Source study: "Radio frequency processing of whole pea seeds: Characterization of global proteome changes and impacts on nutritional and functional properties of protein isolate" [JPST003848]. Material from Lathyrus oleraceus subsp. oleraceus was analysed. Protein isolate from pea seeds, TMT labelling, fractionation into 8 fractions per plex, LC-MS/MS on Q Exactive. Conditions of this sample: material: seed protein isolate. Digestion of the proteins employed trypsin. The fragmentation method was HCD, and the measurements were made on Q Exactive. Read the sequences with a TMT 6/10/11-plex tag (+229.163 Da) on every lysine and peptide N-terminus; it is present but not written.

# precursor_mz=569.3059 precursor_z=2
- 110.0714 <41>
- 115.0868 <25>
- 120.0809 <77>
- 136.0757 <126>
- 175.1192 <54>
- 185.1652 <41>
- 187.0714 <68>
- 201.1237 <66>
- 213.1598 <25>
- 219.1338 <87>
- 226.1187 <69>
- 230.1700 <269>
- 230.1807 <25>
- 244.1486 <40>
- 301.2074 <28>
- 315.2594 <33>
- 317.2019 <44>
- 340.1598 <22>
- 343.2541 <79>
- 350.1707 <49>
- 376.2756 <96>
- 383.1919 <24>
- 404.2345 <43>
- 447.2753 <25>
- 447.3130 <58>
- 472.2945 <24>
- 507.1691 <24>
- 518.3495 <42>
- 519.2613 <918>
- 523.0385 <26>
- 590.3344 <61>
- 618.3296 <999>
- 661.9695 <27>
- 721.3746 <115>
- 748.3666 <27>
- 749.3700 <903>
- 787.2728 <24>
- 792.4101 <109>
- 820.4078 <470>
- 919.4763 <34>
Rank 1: SSDVMAVLS
Reliability: confident
PTMs: only the fixed ones; Calculated monoisotopic mass: 1136.5950 Da; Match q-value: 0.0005; Observed mass: 1136.597 Da; Residues whose order the peaks leave open: L8-S9
Assigned peaks: 618.3296: b4, 519.2613: b3, 749.3700: b5, 820.4078: b6, 230.1700: intact tag, 721.3746: a5, 792.4101: a6, 219.1338: y2, 201.1237: y2-H2O, 590.3344: a4, 317.2019: b1, 404.2345: b2, 185.1652: internal VL-CO, 919.4763: b7, 213.1598: internal VL